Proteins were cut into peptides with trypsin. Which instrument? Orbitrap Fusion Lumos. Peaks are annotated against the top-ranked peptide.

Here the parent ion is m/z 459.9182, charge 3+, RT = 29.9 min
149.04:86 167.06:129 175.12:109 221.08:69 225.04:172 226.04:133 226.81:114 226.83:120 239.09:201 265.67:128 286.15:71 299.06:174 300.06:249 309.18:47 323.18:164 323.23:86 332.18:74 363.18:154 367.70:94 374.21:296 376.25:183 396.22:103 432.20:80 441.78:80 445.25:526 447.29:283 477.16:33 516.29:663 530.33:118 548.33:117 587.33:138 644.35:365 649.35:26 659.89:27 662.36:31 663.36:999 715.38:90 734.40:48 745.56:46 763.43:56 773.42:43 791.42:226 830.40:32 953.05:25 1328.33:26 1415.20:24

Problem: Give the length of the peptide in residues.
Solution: Residue count: 12.

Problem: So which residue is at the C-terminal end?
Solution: R, that is, arginine.

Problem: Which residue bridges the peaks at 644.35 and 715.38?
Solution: Subtraction gives 71.03, which matches the residue mass of alanine (A) (71.04).

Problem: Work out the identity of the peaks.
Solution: 175.12 y(1) +R | 374.21 y(3) +AQ | 445.25 y(4) +A | 516.29 y(5) +A | 587.33 y(6) +A | 644.35 y(7) +G | 715.38 y(8) +A | 376.25 b(1) +[TMTpro]-A | 447.29 b(2) +A | 548.33 b(3) +T | 663.36 b(4) +D | 734.40 b(5) +A | 791.42 b(6) +G | 286.15 y(2)-NH3 | 530.33 b(3)-H2O | 773.42 b(6)-H2O | 763.43 a(6)

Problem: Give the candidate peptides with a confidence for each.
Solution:
1. [TMTpro]-AATDAGAAAAQR	firm

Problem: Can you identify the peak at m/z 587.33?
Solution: You are looking at y(6) at m/z 587.33, which corresponds to the last 6 residues (AAAAQR), charge 1+.

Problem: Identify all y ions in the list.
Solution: y1, y3, y4, y5, y6, y7 and y8.

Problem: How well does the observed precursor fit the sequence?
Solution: Theoretical m/z = 459.9184, thus error = -0.4 ppm.